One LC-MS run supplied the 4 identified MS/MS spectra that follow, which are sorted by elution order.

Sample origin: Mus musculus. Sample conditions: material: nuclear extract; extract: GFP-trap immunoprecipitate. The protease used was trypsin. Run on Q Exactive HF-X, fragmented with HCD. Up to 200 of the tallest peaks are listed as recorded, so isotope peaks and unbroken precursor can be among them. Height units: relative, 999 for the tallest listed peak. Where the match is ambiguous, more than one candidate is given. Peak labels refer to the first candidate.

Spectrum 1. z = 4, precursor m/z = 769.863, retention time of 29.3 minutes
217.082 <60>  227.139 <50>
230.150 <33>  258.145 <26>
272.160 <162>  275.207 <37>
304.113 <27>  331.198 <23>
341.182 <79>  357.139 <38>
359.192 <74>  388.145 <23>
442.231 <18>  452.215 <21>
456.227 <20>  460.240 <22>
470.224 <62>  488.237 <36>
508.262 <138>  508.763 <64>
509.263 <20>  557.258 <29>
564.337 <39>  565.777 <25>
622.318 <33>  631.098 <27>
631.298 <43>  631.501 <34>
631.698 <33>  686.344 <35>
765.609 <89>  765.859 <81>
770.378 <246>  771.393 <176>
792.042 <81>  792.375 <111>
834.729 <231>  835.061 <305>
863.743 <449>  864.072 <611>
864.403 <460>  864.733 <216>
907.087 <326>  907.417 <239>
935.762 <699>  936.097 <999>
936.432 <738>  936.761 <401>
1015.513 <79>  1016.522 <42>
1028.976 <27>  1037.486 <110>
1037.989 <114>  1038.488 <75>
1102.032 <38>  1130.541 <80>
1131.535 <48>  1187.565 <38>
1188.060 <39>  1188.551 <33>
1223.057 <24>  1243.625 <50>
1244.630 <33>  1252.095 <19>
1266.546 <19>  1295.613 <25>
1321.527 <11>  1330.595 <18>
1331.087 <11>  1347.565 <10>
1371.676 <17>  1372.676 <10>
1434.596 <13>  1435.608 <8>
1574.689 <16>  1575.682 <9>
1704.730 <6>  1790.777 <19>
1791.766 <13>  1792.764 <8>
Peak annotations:
275.207 → y2
564.337 → y5
1015.513 → y9
508.262 → y9²⁺
1130.541 → y10
565.777 → y10²⁺
1243.625 → y11
622.318 → y11²⁺
1371.676 → y12
686.344 → y12²⁺
1037.486 → y19²⁺
1187.565 → y22²⁺
792.042 → y22³⁺
834.729 → y24³⁺
863.743 → y25³⁺
935.762 → y27³⁺
272.160 → b3
359.192 → b4
488.237 → b5
230.150 → y4-H2O²⁺
1028.976 → y19-NH3²⁺
341.182 → b4-H2O
470.224 → b5-H2O
557.258 → b6-H2O
331.198 → a4
460.240 → a5
765.609 → precursor-NH3⁴⁺
217.082 → internal-SE
258.145 → internal-GLS
304.113 → internal-SES
508.763 → y9²⁺ isotope
509.263 → y9²⁺ 2nd isotope
765.859 → precursor-NH3⁴⁺ isotope
792.375 → y22³⁺ isotope
835.061 → y24³⁺ isotope
864.072 → y25³⁺ isotope
864.403 → y25³⁺ 2nd isotope
864.733 → y25³⁺ 3rd isotope
936.097 → y27³⁺ isotope
936.432 → y27³⁺ 2nd isotope
936.761 → y27³⁺ 3rd isotope
1016.522 → y9 isotope
1037.989 → y19²⁺ isotope
1038.488 → y19²⁺ 2nd isotope
1131.535 → y10 isotope
1188.060 → y22²⁺ isotope
1188.551 → y22²⁺ 2nd isotope
1244.630 → y11 isotope
1372.676 → y12 isotope
Proposed sequence: TGLSESGAGDKSQDDSGLQLDHGQESTTKK - 90%
Matched intensity: 82%
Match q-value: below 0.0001

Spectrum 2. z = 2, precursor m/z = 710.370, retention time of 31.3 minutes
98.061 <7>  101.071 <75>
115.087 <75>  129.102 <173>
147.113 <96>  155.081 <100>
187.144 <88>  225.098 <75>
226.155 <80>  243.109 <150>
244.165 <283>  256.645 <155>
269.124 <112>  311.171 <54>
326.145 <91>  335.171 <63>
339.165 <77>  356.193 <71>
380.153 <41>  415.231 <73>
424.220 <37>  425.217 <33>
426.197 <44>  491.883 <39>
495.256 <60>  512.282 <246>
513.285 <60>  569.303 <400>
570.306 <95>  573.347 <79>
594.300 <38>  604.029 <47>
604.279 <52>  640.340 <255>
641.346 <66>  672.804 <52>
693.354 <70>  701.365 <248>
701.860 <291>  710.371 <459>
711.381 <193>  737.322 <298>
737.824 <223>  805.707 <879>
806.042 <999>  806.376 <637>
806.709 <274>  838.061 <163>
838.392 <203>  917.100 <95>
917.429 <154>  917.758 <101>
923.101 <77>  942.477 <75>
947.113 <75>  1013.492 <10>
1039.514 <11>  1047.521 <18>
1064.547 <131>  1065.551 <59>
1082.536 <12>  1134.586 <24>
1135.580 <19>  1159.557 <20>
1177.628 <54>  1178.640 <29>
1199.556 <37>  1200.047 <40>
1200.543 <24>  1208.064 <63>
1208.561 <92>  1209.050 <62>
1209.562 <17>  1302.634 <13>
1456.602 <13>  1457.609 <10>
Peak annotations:
147.113 → y1
573.347 → y5
1064.547 → y9
1177.628 → y10
243.109 → b2
356.193 → b3
129.102 → y1-H2O
1047.521 → y9-NH3
225.098 → b2-H2O
339.165 → b3-NH3
425.217 → b4-H2O
426.197 → b4-NH3
101.071 → a1
701.365 → precursor-H2O²⁺
701.860 → precursor-NH3²⁺
710.371 → precursor²⁺
1065.551 → y9 isotope
1178.640 → y10 isotope
Proposed sequence: QNLSQFEAQARK - 90%
Matched intensity: 22%
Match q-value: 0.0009

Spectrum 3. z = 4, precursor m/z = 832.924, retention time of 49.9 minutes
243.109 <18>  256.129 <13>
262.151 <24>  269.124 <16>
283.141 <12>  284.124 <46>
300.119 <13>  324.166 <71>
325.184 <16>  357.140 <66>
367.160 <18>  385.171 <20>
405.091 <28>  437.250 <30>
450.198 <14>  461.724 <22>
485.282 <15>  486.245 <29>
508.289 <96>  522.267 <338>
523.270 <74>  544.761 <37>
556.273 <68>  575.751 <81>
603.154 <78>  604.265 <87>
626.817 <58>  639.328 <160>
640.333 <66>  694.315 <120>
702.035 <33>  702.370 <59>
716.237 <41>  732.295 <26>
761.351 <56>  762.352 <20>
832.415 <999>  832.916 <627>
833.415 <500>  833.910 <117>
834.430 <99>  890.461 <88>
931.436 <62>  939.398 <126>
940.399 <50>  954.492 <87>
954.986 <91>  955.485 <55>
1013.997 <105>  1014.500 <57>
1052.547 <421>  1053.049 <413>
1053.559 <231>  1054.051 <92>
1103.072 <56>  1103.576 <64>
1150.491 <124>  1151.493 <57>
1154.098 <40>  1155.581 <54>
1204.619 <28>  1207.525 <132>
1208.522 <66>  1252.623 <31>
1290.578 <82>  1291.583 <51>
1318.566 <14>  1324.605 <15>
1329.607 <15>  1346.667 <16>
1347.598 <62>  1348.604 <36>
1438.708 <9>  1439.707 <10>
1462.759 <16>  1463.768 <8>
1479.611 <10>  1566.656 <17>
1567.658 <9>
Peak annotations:
761.351 → y7
486.245 → y9²⁺
1155.581 → y11
1252.623 → y12
626.817 → y12²⁺
890.461 → y17²⁺
954.492 → y18²⁺
1052.547 → y20²⁺
702.035 → y20³⁺
1103.072 → y21²⁺
324.166 → b3
437.250 → b4
508.289 → b5
639.328 → b6
461.724 → b9²⁺
284.124 → internal-PGE
325.184 → internal-PVQ
385.171 → internal-PGET
640.333 → b6 isotope
702.370 → y20³⁺ isotope
762.352 → y7 isotope
954.986 → y18²⁺ isotope
955.485 → y18²⁺ 2nd isotope
1053.049 → y20²⁺ isotope
1053.559 → y20²⁺ 2nd isotope
1103.576 → y21²⁺ isotope
Proposed sequence: SHVLAMPGETTTPVQGSNRLPPSPLSSSTSHR - 90%
Matched intensity: 33%
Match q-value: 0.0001
Likely also present: KAPGSDPFMSSGQGPNGGMGDPYSR (3+), giving y2 262.151, y4 522.267, b6 556.273, y6 694.315, b9 931.436, y9 939.398, y11 1150.491, b13 1290.578, b14 1347.598, y16 1566.656

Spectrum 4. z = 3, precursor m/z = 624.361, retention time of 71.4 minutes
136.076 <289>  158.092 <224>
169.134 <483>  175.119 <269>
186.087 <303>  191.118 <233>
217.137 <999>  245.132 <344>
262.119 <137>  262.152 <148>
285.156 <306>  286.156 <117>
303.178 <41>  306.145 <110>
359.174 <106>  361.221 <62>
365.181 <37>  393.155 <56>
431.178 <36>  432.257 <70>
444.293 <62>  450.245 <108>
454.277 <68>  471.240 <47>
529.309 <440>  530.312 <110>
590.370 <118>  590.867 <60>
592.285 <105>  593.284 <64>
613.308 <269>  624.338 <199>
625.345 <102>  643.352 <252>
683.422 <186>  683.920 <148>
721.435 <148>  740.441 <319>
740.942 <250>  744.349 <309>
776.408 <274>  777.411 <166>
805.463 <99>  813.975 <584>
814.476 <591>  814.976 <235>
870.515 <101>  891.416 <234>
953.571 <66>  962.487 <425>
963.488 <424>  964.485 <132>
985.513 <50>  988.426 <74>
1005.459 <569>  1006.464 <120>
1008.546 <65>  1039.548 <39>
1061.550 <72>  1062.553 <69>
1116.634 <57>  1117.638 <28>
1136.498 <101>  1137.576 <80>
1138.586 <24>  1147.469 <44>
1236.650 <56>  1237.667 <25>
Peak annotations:
175.119 → y1
444.293 → y4
590.370 → y10²⁺
683.422 → y12²⁺
740.441 → y13²⁺
813.975 → y14²⁺
870.515 → y15²⁺
245.132 → b2
158.092 → y1-NH3
805.463 → y14-NH3²⁺
217.137 → a2
590.867 → y10²⁺ isotope
683.920 → y12²⁺ isotope
740.942 → y13²⁺ isotope
814.476 → y14²⁺ isotope
814.976 → y14²⁺ 2nd isotope
Proposed sequence: MLFNSVLRQPQLGVLR - 90%
Matched intensity: 37%
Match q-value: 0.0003
Likely also present: LMNFMYFQR (2+), giving y2 303.178, b3 359.174, y3 450.245, y4 613.308, y5 744.349, y6 891.416, y7 1005.459, y8 1136.498